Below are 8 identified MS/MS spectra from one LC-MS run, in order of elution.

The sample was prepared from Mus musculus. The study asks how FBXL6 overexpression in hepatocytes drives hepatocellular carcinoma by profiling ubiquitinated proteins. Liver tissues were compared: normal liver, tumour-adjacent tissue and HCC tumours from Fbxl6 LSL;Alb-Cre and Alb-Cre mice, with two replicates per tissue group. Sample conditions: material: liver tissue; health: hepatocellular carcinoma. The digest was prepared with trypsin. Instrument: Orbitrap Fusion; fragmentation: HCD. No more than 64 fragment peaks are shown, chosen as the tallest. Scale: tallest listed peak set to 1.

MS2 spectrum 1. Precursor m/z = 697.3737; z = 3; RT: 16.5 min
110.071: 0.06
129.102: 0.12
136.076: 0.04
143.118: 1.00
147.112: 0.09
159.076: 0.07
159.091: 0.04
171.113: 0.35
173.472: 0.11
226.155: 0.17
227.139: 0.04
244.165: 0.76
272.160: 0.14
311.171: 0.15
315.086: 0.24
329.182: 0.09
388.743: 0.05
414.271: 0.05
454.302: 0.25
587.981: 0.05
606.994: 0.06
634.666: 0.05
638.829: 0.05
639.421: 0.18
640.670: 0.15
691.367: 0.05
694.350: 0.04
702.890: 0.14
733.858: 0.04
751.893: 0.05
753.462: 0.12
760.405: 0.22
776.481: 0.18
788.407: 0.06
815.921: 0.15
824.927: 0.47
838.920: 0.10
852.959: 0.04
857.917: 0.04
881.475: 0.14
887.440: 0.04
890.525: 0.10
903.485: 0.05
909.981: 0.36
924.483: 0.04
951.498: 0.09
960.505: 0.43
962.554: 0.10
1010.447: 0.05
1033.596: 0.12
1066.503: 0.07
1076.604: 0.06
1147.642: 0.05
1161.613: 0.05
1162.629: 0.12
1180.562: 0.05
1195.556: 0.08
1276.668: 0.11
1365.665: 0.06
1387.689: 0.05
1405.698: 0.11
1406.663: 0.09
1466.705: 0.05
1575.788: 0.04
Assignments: 147.112 y1 +K | 244.165 y2 +P | 454.302 y4 +PL | 639.421 y6 +GK | 776.481 y7 +H | 388.743 y7++ | 962.554 y8 +W | 1033.596 y9 +A | 1162.629 y10 +E | 702.890 y11++ +K[+114.0429] | 760.405 y12++ +D | 824.927 y13++ +E | 881.475 y14++ +I | 909.981 y15++ +G | 960.505 y16++ +T | 640.670 y16+++ | 171.113 b2 +GI | 272.160 b3 +T | 329.182 b4 +G | 129.102 y1-H2O | 226.155 y2-H2O | 227.139 y2-NH3 | 751.893 y12-NH3++ | 815.921 y13-H2O++ | 951.498 y16-H2O++ | 311.171 b4-H2O | 143.118 a2 | 691.367 precursor-H2O+++ | 159.076 internal TG | 110.071 immonium H | 159.091 immonium W
Plausible peptides:
1. GITGIEDK[+114.0429]EAWHGKPLPK: 0.99
Formula: C94H148N26O28

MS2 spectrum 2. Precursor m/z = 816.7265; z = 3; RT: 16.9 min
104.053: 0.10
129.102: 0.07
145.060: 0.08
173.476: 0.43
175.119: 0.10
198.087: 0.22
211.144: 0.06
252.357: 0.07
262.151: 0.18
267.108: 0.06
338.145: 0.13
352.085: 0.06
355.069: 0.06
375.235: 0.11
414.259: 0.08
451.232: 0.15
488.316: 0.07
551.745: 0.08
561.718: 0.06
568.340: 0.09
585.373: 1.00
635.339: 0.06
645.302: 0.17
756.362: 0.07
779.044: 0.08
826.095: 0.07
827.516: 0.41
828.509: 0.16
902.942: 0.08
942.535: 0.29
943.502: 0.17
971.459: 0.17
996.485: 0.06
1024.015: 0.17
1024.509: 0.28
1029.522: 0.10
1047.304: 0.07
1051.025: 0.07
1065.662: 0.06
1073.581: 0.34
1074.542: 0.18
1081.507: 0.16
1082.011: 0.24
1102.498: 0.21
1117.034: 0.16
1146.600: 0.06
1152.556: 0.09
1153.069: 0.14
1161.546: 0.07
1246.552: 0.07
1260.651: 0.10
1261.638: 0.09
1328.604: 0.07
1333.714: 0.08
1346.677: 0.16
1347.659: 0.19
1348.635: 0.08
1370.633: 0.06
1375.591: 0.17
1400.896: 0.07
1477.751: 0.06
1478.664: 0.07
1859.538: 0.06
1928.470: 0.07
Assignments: 175.119 y1 +R | 262.151 y2 +S | 375.235 y3 +I | 488.316 y4 +L | 585.373 y5 +P | 827.516 y6 +K[+114.0429] | 414.259 y6++ | 942.535 y7 +D | 1073.581 y8 +M | 1346.677 y11 +SGE | 1024.015 y18++ | 1081.507 y19++ +D | 1117.034 y20++ +A | 1152.556 y21++ +A | 145.060 b2 +GS | 645.302 b7 | 971.459 b11 | 1102.498 b12 +M | 551.745 b12++ | 1246.552 b14 +SG | 1375.591 b15 +E | 568.340 y5-NH3 | 198.087 b3-H2O | 211.144 internal PL | 104.053 immonium M | 1024.509 y18++ M+1 | 1082.011 y19++ M+1
Plausible peptides:
1. GSAADSRPGTAMSGEMDK[+114.0429]PLISR: 0.99
Formula: C98H166N32O37S2

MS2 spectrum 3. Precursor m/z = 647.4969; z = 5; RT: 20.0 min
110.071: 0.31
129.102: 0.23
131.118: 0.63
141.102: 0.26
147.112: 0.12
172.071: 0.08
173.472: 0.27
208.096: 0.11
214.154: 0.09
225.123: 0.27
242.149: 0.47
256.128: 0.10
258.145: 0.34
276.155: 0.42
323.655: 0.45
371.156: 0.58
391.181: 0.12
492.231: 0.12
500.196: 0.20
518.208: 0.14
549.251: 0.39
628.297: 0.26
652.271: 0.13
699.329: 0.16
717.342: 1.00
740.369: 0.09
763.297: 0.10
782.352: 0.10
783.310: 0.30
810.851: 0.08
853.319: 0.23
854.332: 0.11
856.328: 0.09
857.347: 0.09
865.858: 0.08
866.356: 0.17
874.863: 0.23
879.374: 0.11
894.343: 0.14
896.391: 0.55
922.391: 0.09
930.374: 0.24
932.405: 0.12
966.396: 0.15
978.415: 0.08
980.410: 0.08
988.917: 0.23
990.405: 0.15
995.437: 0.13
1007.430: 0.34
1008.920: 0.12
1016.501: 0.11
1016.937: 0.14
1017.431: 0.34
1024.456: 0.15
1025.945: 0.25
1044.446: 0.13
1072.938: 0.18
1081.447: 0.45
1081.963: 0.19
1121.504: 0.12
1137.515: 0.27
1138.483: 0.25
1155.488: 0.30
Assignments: 147.112 y1 +K | 276.155 y2 +E | 391.181 y3 +D | 492.231 y4 +T | 549.251 y5 +G | 323.655 y6++ +P | 717.342 y7 +A | 1016.501 y9 +GK[+114.0429] | 242.149 b2 +LQ | 1024.456 b9 | 995.437 b17++ | 129.102 y1-H2O | 258.145 y2-H2O | 628.297 y6-H2O | 699.329 y7-H2O | 225.123 b2-NH3 | 1007.430 b9-NH3 | 922.391 b16-NH3++ | 214.154 a2 | 256.128 internal PGT | 371.156 internal PGTD | 500.196 internal PGTDE | 110.071 immonium H
Plausible peptides:
1. LQNGDLDHMIPQHC[+57.0215]NSELDGK[+114.0429]APGTDEK: 0.90
Formula: C132H209N41O50S2

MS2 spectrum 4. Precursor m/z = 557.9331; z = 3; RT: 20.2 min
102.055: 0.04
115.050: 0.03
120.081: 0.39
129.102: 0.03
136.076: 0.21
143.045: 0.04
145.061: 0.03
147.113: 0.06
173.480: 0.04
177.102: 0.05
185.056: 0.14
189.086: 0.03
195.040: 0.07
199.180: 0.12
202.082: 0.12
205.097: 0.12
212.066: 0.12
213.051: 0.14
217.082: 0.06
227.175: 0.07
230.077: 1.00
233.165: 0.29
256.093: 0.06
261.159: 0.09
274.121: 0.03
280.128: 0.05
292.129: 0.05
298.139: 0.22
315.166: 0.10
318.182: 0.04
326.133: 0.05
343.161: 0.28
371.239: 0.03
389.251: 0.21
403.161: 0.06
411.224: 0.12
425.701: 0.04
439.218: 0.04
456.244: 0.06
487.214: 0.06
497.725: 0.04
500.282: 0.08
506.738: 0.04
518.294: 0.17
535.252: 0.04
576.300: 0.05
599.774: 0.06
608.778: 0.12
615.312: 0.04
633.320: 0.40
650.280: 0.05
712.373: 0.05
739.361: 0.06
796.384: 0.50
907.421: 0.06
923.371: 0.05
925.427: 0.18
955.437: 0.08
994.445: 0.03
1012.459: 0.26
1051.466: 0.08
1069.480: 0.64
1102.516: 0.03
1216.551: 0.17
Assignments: 147.113 y1 +K | 389.251 y2 +K[+114.0429] | 518.294 y3 +E | 633.320 y4 +D | 796.384 y5 +Y | 925.427 y6 +E | 1012.459 y7 +S | 506.738 y7++ | 1069.480 y8 +G | 1216.551 y9 +F | 608.778 y9++ | 230.077 b2 +DN | 343.161 b3 +I | 456.244 b4 +L | 129.102 y1-H2O | 371.239 y2-H2O | 500.282 y3-H2O | 615.312 y4-H2O | 907.421 y6-H2O | 994.445 y7-H2O | 497.725 y7-H2O++ | 1051.466 y8-H2O | 599.774 y9-H2O++ | 212.066 b2-H2O | 213.051 b2-NH3 | 326.133 b3-NH3 | 439.218 b4-NH3 | 202.082 a2 | 315.166 a3 | 145.061 internal GS | 177.102 internal FG-CO | 189.086 internal SE-CO | 199.180 internal IL-CO | 205.097 internal FG | 217.082 internal SE | 227.175 internal IL | 233.165 internal LF-CO | 261.159 internal LF | 274.121 internal FGS-H2O | 292.129 internal FGS | 318.182 internal LFG | 487.214 internal DEK[+114.0429] | 650.280 internal YDEK[+114.0429] | 102.055 immonium E | 120.081 immonium F | 136.076 immonium Y
Plausible peptides:
1. DNILFGSEYDEK[+114.0429]K: 0.99
Formula: C73H110N18O27

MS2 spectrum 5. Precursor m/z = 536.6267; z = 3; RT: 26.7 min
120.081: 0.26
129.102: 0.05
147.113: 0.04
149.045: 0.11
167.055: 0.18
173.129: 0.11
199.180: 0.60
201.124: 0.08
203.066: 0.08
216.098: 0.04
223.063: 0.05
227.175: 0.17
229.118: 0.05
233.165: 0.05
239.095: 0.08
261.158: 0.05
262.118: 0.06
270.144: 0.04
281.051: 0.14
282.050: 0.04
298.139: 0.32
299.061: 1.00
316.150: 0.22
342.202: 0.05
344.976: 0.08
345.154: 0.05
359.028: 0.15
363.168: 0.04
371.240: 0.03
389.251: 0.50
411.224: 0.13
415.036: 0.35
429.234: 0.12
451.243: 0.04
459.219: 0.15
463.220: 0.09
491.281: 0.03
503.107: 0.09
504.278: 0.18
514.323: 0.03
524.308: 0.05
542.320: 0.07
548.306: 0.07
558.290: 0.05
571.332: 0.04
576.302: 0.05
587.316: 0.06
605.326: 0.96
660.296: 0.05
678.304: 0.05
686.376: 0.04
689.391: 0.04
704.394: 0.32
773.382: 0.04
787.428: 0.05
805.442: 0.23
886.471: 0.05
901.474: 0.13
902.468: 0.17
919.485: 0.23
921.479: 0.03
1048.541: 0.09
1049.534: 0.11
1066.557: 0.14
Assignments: 147.113 y1 +K | 389.251 y2 +K[+114.0429] | 504.278 y3 +D | 605.326 y4 +T | 704.394 y5 +V | 805.442 y6 +T | 919.485 y7 +N | 1066.557 y8 +F | 227.175 b2 +II | 342.202 b3 +D | 429.234 b4 +S | 542.320 b5 +L | 689.391 b6 +F | 129.102 y1-H2O | 371.240 y2-H2O | 587.316 y4-H2O | 787.428 y6-H2O | 901.474 y7-H2O | 451.243 y7-H2O++ | 1048.541 y8-H2O | 1049.534 y8-NH3 | 411.224 b4-H2O | 524.308 b5-H2O | 886.471 b8-H2O | 199.180 a2 | 514.323 a5 | 173.129 internal SL-CO | 201.124 internal SL | 203.066 internal DS | 216.098 internal NT | 229.118 internal ID | 233.165 internal LF-CO | 261.158 internal LF | 262.118 internal FN | 298.139 internal IDS-H2O | 316.150 internal IDS | 345.154 internal FNT-H2O | 363.168 internal FNT | 459.219 internal TDK[+114.0429] | 463.220 internal DSLF | 558.290 internal VTDK[+114.0429] | 120.081 immonium F
Plausible peptides:
1. IIDSLFNTVTDK[+114.0429]K: 0.99
Formula: C71H118N18O24

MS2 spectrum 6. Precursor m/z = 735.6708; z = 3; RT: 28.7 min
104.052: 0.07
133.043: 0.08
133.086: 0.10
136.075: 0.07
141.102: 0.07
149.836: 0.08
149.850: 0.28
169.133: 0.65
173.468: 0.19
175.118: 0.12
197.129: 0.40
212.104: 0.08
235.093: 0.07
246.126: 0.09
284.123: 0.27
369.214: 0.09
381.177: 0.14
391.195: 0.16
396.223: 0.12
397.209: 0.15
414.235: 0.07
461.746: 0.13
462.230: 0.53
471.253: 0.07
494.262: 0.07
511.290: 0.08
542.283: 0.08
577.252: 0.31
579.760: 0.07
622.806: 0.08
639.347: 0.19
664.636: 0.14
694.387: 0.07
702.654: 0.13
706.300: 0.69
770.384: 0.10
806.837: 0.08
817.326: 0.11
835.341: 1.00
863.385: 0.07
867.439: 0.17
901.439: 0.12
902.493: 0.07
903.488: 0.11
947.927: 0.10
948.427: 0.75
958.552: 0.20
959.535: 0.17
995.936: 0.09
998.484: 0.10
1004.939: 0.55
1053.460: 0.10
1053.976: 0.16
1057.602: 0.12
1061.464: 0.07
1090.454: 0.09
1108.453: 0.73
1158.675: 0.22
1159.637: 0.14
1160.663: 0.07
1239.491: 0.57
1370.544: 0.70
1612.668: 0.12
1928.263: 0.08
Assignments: 175.118 y1 +R | 391.195 y3 +SE | 462.230 y4 +A | 577.252 y5 +D | 706.300 y6 +E | 835.341 y7 +E | 948.427 y8 +L | 1108.453 y9 +C[+57.0215] | 1239.491 y10 +M | 1370.544 y11 +M | 1612.668 y12 +K[+114.0429] | 806.837 y12++ | 863.385 y13++ +L | 1004.939 y16++ +PAD | 1053.460 y17++ +P | 197.129 b2 +VP | 817.326 y7-H2O | 1090.454 y9-H2O | 995.936 y16-H2O++ | 169.133 a2 | 284.123 internal PAD | 381.177 internal PPAD | 397.209 internal PADL | 471.253 internal DLK[+114.0429] | 494.262 internal PPADL | 639.347 internal PADLK[+114.0429] | 770.384 internal PADLK[+114.0429]M | 104.052 immonium M | 133.043 immonium C(cam)
Plausible peptides:
1. VPPADLK[+114.0429]MMC[+57.0215]LEEDASER: 0.99
Formula: C90H149N25O33S3

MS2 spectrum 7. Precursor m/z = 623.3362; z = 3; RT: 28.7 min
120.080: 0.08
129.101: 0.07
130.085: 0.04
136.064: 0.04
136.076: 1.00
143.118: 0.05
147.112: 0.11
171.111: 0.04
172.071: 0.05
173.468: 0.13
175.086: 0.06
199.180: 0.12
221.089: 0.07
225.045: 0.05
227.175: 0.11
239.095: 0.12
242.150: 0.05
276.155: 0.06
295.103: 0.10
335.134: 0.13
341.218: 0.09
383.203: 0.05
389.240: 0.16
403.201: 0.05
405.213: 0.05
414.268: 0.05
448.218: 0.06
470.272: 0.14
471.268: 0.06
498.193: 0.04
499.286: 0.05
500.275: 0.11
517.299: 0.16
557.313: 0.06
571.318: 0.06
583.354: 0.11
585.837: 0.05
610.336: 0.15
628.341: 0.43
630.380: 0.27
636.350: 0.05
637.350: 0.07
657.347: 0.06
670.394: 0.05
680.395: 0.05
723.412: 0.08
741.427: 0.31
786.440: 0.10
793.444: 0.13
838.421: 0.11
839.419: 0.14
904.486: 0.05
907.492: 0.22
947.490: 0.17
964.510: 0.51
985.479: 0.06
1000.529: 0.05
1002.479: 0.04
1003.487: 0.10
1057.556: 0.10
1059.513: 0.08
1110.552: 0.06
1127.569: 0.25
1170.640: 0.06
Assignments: 147.112 y1 +K | 276.155 y2 +E | 389.240 y3 +L | 517.299 y4 +Q | 630.380 y5 +L | 793.444 y6 +Y | 907.492 y7 +N | 964.510 y8 +G | 1127.569 y9 +Y | 628.341 b6 | 741.427 b7 +I | 904.486 b8 +Y | 129.101 y1-H2O | 130.085 y1-NH3 | 499.286 y4-H2O | 500.275 y4-NH3 | 947.490 y8-NH3 | 1110.552 y9-NH3 | 383.203 b3-H2O | 610.336 b6-H2O | 723.412 b7-H2O | 1057.556 b10-H2O | 143.118 internal GL-CO | 171.111 internal GL | 172.071 internal GN | 199.180 internal LI-CO | 227.175 internal LI | 242.150 internal LQ | 335.134 internal YGN | 341.218 internal GGLI | 405.213 internal YLQ | 448.218 internal IYGN | 470.272 internal K[+114.0429]GGL | 136.076 immonium Y
Plausible peptides:
1. ASK[+114.0429]GGLIYGNYLQLEK: 0.99
Formula: C84H134N22O26

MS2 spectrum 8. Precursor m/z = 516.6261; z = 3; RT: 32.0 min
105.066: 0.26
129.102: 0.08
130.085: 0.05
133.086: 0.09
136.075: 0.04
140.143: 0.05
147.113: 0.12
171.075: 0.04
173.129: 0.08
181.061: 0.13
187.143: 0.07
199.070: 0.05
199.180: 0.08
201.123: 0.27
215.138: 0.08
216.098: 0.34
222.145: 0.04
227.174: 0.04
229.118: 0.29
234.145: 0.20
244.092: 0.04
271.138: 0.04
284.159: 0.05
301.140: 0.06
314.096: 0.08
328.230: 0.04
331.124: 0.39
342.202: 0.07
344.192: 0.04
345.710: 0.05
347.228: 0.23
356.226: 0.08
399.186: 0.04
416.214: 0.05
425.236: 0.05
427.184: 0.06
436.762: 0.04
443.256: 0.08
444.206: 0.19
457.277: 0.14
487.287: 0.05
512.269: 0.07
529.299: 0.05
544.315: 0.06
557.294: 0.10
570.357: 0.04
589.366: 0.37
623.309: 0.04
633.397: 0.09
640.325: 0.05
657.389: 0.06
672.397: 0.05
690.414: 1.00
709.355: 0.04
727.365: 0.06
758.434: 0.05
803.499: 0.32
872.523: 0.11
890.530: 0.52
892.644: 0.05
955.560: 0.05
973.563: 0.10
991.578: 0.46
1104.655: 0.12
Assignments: 147.113 y1 +K | 234.145 y2 +S | 347.228 y3 +L | 589.366 y4 +K[+114.0429] | 690.414 y5 +T | 345.710 y5++ | 803.499 y6 +L | 890.530 y7 +S | 991.578 y8 +T | 1104.655 y9 +L | 216.098 b2 +SQ | 331.124 b3 +D | 444.206 b4 +L | 557.294 b5 +L | 129.102 y1-H2O | 130.085 y1-NH3 | 672.397 y5-H2O | 872.523 y7-H2O | 436.762 y7-H2O++ | 973.563 y8-H2O | 487.287 y8-H2O++ | 544.315 y9-NH3++ | 199.070 b2-NH3 | 314.096 b3-NH3 | 427.184 b4-NH3 | 640.325 b6-H2O | 727.365 b7-H2O | 416.214 a4 | 529.299 a5 | 173.129 internal SL-CO | 187.143 internal LT-CO | 199.180 internal LL-CO | 201.123 internal SL | 215.138 internal LT | 227.174 internal LL | 229.118 internal DL | 244.092 internal QD | 342.202 internal DLL | 344.192 internal TK[+114.0429] | 356.226 internal K[+114.0429]L | 457.277 internal LTK[+114.0429] | 570.357 internal LTK[+114.0429]L
Plausible peptides:
1. SQDLLTSLTK[+114.0429]LSK: 0.99
Formula: C66H118N18O24